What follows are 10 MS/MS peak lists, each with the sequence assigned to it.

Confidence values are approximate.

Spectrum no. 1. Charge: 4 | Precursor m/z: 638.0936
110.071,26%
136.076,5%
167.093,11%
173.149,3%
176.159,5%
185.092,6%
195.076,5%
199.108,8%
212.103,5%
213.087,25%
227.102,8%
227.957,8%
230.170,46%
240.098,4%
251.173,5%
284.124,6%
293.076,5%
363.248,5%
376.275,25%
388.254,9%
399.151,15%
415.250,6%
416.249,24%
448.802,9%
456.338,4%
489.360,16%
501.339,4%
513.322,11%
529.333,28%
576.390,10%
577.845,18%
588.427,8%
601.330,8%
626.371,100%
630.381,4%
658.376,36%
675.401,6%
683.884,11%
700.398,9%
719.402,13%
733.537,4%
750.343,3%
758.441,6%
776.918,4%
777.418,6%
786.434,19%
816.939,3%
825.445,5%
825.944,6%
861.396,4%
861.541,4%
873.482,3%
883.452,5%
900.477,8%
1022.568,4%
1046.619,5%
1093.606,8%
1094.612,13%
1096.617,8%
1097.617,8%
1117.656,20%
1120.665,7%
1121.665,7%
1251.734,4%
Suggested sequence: [+229.1629]-WLEQNPDADPEEYK[+229.1629]K[+229.1629]
Chance of being right: 0.99
Calculated mass: 2548.3418 Da | Bond coverage: 14 of 14 | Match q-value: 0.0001 | Measured neutral mass: 2548.345 Da
Assignments: imm. Y = 136.076, int PD-CO = 185.092, int PE-CO = 199.108, int NP = 212.103, int PD = 213.087, int PE = 227.102, whole tag = 230.170, int PDA = 284.124, y1 = 376.275, a1 = 388.254, int PDAD = 399.151, b1 = 416.249, y3 2+ = 448.802, a2 = 501.339, y4 2+ = 513.322, b2 = 529.333, y5 2+ = 577.845, y6 2+ = 626.371, a3 = 630.381, b3 = 658.376, y7 2+ = 683.884, y8 2+ = 719.402, y2 = 733.537, a4 = 758.441, y9 2+ = 776.918, y9 2+ isotope = 777.418, b4 = 786.434, y10 2+ = 825.445, y10 2+ isotope = 825.944, b5-NH3 = 883.452, b5 = 900.477, y6 = 1251.734

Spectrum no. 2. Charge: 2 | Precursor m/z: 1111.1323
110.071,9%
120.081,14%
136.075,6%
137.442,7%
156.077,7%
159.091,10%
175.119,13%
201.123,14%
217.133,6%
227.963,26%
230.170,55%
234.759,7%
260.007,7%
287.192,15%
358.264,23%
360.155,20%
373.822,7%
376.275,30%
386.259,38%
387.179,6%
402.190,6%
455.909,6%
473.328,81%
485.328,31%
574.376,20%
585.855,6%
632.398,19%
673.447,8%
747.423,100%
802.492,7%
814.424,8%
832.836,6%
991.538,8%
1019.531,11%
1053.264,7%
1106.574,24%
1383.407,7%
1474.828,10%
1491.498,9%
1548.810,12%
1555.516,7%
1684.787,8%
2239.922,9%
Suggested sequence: [+229.1629]-GVVFDPFDLSLEVTPK[+229.1629]
Chance of being right: 0.99
Calculated mass: 2220.2448 Da | Bond coverage: 12 of 15 | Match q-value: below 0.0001 | Measured neutral mass: 2220.250 Da
Assignments: imm. F = 120.081, int LS = 201.123, whole tag = 230.170, b1 = 287.192, a2 = 358.264, int FDP = 360.155, y1 = 376.275, b2 = 386.259, y2 = 473.328, b3 = 485.328, y3 = 574.376, b4 = 632.398, y4 = 673.447, b5 = 747.423, y5 = 802.492, b7 = 991.538, b8 = 1106.574, y11 = 1474.828, b12 = 1548.810

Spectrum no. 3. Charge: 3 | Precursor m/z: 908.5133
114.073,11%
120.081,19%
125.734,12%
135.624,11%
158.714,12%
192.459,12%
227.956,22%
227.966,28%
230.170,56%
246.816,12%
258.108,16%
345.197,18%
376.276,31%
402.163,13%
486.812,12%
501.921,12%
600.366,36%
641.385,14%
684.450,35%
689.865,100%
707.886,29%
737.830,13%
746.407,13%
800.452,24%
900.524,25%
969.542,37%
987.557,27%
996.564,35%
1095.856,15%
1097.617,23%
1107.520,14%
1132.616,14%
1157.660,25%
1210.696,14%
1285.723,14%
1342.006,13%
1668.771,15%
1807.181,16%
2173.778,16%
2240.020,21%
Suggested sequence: [+229.1629]-LVLESESLGQEVITPVAESHK[+229.1629]
Chance of being right: 0.99
Calculated mass: 2722.5159 Da | Bond coverage: 11 of 20 | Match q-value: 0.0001 | Measured neutral mass: 2722.518 Da
Assignments: whole tag = 230.170, y1 = 376.276, y3 = 600.366, b4 = 684.450, y5 = 800.452, b6 = 900.524, b7-H2O = 969.542, b7 = 987.557, y7 = 996.564, y8 = 1097.617, b9 = 1157.660, y9 = 1210.696, b10 = 1285.723

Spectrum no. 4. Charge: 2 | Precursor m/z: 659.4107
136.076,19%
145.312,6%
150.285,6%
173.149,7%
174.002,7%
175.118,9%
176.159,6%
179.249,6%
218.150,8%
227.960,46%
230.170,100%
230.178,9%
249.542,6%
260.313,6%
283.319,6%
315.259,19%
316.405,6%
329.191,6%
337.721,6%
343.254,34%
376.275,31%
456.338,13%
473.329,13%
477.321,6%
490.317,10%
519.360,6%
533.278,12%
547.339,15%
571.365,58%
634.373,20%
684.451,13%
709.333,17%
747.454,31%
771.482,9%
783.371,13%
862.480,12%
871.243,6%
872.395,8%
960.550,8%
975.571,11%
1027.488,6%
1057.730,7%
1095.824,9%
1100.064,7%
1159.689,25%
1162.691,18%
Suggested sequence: [+229.1629]-LLDLSGNK[+229.1629]
Chance of being right: 0.99
Calculated mass: 1316.8069 Da | Bond coverage: 7 of 7 | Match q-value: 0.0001 | Measured neutral mass: 1316.807 Da
Assignments: whole tag = 230.170, a1 = 315.259, b1 = 343.254, y1 = 376.275, b2 = 456.338, y2 = 490.317, y3 = 547.339, b3 = 571.365, y4 = 634.373, b4 = 684.451, y5 = 747.454, b5 = 771.482, y6 = 862.480, y7 = 975.571

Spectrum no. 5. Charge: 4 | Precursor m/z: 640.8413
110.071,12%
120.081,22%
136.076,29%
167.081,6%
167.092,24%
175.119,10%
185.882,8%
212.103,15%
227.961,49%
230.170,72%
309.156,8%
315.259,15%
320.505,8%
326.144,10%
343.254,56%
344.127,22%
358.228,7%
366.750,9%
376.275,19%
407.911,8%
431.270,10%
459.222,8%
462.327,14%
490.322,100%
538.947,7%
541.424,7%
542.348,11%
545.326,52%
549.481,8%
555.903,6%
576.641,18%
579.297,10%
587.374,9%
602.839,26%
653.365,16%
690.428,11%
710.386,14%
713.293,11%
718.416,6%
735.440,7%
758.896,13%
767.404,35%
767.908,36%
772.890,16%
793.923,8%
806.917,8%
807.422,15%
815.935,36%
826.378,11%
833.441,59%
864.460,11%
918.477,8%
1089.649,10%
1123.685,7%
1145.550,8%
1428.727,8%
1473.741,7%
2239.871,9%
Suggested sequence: [+229.1629]-LFPMDPPNNTDVEESIK[+229.1629]R
Chance of being right: 0.99
Calculated mass: 2559.3409 Da | Bond coverage: 14 of 17 | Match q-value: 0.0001 | Measured neutral mass: 2559.336 Da
Assignments: imm. F = 120.081, y1 = 175.119, int PN = 212.103, whole tag = 230.170, int PPN = 309.156, a1 = 315.259, int PNN = 326.144, b1 = 343.254, int PMD = 344.127, y4 2+ = 366.750, y5 2+ = 431.270, a2 = 462.327, b2 = 490.322, y7 2+ = 545.326, y13 3+ = 576.641, b3 = 587.374, y8 2+ = 602.839, y9 2+ = 653.365, y10 2+ = 710.386, b4 = 718.416, y11-NH3 2+ = 758.896, y11 2+ = 767.404, y11 2+ isotope = 767.908, y12-NH3 2+ = 807.422, y12 2+ = 815.935, b5 = 833.441, y13 2+ = 864.460, y7 = 1089.649

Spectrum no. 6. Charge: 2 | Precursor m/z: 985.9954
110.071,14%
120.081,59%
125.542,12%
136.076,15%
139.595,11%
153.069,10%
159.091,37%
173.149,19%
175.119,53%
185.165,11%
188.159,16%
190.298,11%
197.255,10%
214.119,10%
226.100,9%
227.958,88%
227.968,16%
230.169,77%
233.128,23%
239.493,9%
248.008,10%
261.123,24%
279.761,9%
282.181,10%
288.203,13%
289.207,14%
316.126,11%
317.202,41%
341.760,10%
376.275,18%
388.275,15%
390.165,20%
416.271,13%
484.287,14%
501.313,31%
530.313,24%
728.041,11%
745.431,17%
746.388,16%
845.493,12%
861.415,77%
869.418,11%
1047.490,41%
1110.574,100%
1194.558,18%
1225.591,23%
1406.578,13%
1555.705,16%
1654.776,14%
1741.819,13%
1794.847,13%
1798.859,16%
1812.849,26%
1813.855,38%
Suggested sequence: [+229.1629]-SVNSEDWFFENVLR
Chance of being right: 0.99
Calculated mass: 1969.9737 Da | Bond coverage: 10 of 13 | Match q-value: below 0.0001 | Measured neutral mass: 1969.976 Da
Assignments: imm. F = 120.081, imm. W = 159.091, y1 = 175.119, int VN = 214.119, whole tag = 230.169, y2 = 288.203, a1 = 289.207, b1 = 317.202, a2 = 388.275, b2 = 416.271, y4-NH3 = 484.287, y4 = 501.313, b3 = 530.313, b5 = 746.388, b6 = 861.415, b7 = 1047.490, y8 = 1110.574, b8 = 1194.558, y9 = 1225.591, y12 = 1555.705, y13 = 1654.776

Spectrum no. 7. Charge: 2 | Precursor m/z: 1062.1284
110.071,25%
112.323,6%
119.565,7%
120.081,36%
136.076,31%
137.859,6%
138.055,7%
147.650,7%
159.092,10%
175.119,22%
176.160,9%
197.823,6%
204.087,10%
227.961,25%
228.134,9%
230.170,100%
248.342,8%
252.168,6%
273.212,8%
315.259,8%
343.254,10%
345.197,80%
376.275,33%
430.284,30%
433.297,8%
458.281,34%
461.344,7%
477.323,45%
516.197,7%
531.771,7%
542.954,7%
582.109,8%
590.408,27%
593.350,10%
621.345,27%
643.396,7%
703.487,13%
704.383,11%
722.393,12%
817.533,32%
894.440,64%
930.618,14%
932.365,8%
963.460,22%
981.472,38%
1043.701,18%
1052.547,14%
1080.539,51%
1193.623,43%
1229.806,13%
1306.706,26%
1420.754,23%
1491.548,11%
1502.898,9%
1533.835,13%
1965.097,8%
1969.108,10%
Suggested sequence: [+229.1629]-DIYTGDSVLINIITK[+229.1629]
Chance of being right: 0.90
Calculated mass: 2122.2291 Da | Bond coverage: 13 of 14 | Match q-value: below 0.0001 | Measured neutral mass: 2122.242 Da
Assignments: imm. Y = 136.076, int IN = 228.134, whole tag = 230.170, b1 = 345.197, y1 = 376.275, a2 = 430.284, b2 = 458.281, y2 = 477.323, y3 = 590.408, a3 = 593.350, b3 = 621.345, y4 = 703.487, b4-H2O = 704.383, b4 = 722.393, y5 = 817.533, b6 = 894.440, y6 = 930.618, b7-H2O = 963.460, b7 = 981.472, y7 = 1043.701, a8 = 1052.547, b8 = 1080.539, b9 = 1193.623, y9 = 1229.806, b10 = 1306.706, b11 = 1420.754, y12 = 1502.898, b12 = 1533.835

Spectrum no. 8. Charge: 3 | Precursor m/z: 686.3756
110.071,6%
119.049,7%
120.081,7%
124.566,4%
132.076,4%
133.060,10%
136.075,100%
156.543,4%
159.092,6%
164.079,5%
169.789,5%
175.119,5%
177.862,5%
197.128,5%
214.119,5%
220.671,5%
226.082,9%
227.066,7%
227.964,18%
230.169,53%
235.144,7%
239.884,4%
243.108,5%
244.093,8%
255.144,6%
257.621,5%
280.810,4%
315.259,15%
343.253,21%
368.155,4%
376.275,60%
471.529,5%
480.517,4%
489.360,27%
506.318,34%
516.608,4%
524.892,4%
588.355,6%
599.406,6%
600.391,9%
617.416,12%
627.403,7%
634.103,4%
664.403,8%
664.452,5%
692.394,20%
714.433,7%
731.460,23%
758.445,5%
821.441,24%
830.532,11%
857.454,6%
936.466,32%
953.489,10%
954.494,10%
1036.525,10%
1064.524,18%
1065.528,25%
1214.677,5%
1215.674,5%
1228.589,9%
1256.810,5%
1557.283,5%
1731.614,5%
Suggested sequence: [+229.1629]-LYWEDQYVNQIK[+229.1629]
Chance of being right: 0.99
Calculated mass: 2056.1035 Da | Bond coverage: 11 of 11 | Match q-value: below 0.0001 | Measured neutral mass: 2056.105 Da
Assignments: imm. Y = 136.075, imm. W = 159.092, int VN = 214.119, whole tag = 230.169, int NQ = 243.108, int DQ = 244.093, a1 = 315.259, b1 = 343.253, y1 = 376.275, y2 = 489.360, b2 = 506.318, y3-H2O = 599.406, y3-NH3 = 600.391, y3 = 617.416, a3 = 664.403, b3 = 692.394, y4-NH3 = 714.433, y4 = 731.460, b4 = 821.441, y5 = 830.532, b5 = 936.466, a6 = 1036.525, b6 = 1064.524

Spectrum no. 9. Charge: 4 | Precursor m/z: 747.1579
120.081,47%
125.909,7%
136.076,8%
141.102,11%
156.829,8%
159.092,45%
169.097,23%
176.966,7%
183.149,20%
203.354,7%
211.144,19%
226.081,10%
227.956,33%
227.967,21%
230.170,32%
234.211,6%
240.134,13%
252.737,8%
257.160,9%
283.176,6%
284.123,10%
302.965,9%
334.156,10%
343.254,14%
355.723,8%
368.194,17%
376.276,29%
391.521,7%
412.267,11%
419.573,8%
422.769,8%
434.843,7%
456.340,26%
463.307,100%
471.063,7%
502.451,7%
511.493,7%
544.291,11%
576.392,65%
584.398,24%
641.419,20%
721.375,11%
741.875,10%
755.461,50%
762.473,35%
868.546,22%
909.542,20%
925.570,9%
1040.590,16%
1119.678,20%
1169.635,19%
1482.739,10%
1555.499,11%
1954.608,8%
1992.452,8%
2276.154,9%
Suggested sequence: [+229.1629]-ILQGNLGDENTDPAAQPLFWISK[+229.1629]
Chance of being right: 0.99
Calculated mass: 2984.6013 Da | Bond coverage: 15 of 22 | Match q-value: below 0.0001 | Measured neutral mass: 2984.602 Da
Assignments: imm. F = 120.081, int PA-CO = 141.102, imm. W = 159.092, int PA = 169.097, int PL-CO = 183.149, int PL = 211.144, whole tag = 230.170, int PAA = 240.134, int DPA = 284.123, int FW = 334.156, b1 = 343.254, int PAAQ = 368.194, y1 = 376.276, b2 = 456.340, y2 = 463.307, int PLFW = 544.291, y3 = 576.392, b3 = 584.398, b4 = 641.419, b5 = 755.461, y4 = 762.473, b6 = 868.546, y5 = 909.542, b7 = 925.570, b8 = 1040.590, y7 = 1119.678, b9 = 1169.635, b12-NH3 = 1482.739

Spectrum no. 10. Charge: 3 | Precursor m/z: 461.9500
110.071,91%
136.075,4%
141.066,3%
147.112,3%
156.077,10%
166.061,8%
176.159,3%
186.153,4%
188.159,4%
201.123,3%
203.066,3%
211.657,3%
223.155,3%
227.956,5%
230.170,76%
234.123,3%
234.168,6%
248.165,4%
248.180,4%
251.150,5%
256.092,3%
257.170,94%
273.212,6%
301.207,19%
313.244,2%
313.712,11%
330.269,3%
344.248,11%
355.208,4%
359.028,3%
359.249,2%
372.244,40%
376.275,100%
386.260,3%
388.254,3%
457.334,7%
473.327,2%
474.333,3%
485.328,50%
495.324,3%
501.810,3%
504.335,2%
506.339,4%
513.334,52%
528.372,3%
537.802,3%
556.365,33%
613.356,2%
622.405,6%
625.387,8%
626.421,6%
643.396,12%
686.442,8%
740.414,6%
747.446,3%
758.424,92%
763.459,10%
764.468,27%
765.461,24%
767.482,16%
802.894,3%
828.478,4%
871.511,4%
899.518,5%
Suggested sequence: [+229.1629]-AAIASDIHK[+229.1629]
Chance of being right: 0.99
Calculated mass: 1382.8287 Da | Bond coverage: 8 of 8 | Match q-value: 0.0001 | Measured neutral mass: 1382.828 Da
Assignments: imm. H = 110.071, int SD = 203.066, int IH-CO = 223.155, whole tag = 230.170, int IH = 251.150, y2 2+ = 257.170, a1 = 273.212, b1 = 301.207, y3 2+ = 313.712, a2 = 344.248, y1-NH3 = 359.249, b2 = 372.244, y1 = 376.275, a3 = 457.334, b3 = 485.328, y2-H2O = 495.324, y2 = 513.334, a4 = 528.372, b4 = 556.365, b5-H2O = 625.387, y3 = 626.421, b5 = 643.396, b6-H2O = 740.414, b6 = 758.424, y5 = 828.478, b7 = 871.511, y6 = 899.518

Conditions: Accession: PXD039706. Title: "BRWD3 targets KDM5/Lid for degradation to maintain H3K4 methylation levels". Organism: Drosophila melanogaster. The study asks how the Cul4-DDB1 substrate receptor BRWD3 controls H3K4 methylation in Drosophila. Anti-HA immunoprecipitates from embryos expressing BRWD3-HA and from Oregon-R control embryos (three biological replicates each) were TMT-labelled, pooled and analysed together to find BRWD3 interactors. Recorded for this sample: material: embryos; time: 18-24 h after egg laying; extract: anti-HA immunoprecipitation; mixed conditions: BRWD3-HA IP and Oregon-R control IP, 3 replicates each. The proteins had been digested by trypsin. Instrument: Orbitrap Fusion (fragmentation by HCD).